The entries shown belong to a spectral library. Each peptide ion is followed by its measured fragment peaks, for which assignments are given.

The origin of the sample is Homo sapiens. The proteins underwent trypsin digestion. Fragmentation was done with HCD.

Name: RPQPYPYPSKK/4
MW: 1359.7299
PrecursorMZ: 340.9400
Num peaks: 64
101.072 7 imm. Q
110.073 11
112.088 3 imm. R-NH3
113.588 3
115.088 3
120.082 3
129.104 52 y1-H2O
130.051 6
130.088 8 y1-NH3
131.083 2
136.077 29 imm. Y
141.104 5
147.114 10 y1
169.099 3
175.121 6
181.099 4
183.102 8 b3-NH3 2+
185.094 4
191.615 8 b3 2+
194.131 3
195.115 13
196.123 4
196.883 12
209.094 5
216.137 8
217.136 6
226.158 3
233.131 53
236.153 7 b2-H2O
237.137 4 b2-NH3
244.168 6
244.655 3
245.131 3
254.164 55 b2
261.126 15
265.163 3
269.131 3
275.211 4 y2
288.205 3
294.184 6
313.190 11 int. PSK
324.989 5
328.223 3
343.001 7
348.206 3
359.032 100
360.211 9 y6 2+
362.243 5 y3
364.213 6 b3-H2O
365.197 12 b3-NH3
382.223 35 b3
387.275 4
391.169 2
391.238 11
396.738 3
399.716 3
441.286 5 y4-H2O
455.266 2
459.297 47 y4
486.345 6
557.382 4
622.362 9 y5
655.440 4
719.415 12 y6
Probability correct: 0.99

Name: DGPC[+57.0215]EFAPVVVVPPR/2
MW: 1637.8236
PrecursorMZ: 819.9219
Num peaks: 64
115.086 15
117.091 17
119.049 10
120.080 45 imm. F
129.102 33
133.085 12
136.075 48
137.116 43
147.112 10
155.126 9
167.081 10
169.096 10
174.090 10
175.118 57 y1
175.132 12
181.138 13
185.164 12
187.107 8
187.143 10
197.127 17
199.179 8
201.122 9
211.108 20
213.158 10
226.118 17
230.094 8
230.527 8
247.143 9
258.089 21
278.028 10
280.089 8
294.221 9
309.225 17
323.140 9
347.172 45
352.196 17 y3-NH3
357.176 9
369.222 92 y3
387.130 20 int. PC[+57.0215]E
395.263 12 int. PVVV
421.209 92
468.290 33 y4
518.134 12
534.197 11 int. PC[+57.0215]EF
541.725 9
567.357 20 y5
569.178 11
608.773 10
666.432 11 y6
707.992 10
850.352 10
862.545 100 y8
876.376 11
894.958 11
901.082 13
933.583 45 y9
1011.562 13
1038.563 15
1072.477 12 b10
1080.659 64 y10
1204.982 12
1517.808 13
1520.730 14
1633.310 13
Probability correct: 0.99